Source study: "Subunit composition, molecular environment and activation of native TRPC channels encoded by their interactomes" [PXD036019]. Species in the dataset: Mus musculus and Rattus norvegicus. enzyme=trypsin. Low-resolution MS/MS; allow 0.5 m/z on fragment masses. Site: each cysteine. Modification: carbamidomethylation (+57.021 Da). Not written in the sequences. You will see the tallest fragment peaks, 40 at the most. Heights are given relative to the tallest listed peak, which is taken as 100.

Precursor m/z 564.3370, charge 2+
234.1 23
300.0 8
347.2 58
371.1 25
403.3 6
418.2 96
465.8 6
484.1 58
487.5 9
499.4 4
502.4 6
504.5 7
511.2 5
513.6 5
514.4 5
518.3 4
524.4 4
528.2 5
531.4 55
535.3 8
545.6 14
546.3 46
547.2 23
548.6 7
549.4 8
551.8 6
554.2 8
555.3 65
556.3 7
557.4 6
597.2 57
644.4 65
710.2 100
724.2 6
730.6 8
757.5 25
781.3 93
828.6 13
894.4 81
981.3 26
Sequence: (+27.99)-VGDALLLAISK
Certainty: 90%
Modifications: formylation on the N-terminus
Molecular formula: C51H90N12O16
Theoretical neutral mass: 1126.6598 Da
Matched intensity: 77%
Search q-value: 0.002
Observed mass: 1126.659 Da
Matched peaks: 234.1 [y2], 300.0 [b3], 347.2 [y3], 371.1 [b4], 418.2 [y4], 484.1 [b5], 531.4 [y5], 555.3 [precursor-H2O(2+)], 597.2 [b6], 644.4 [y6], 710.2 [b7], 757.5 [y7], 781.3 [b8], 828.6 [y8], 894.4 [b9]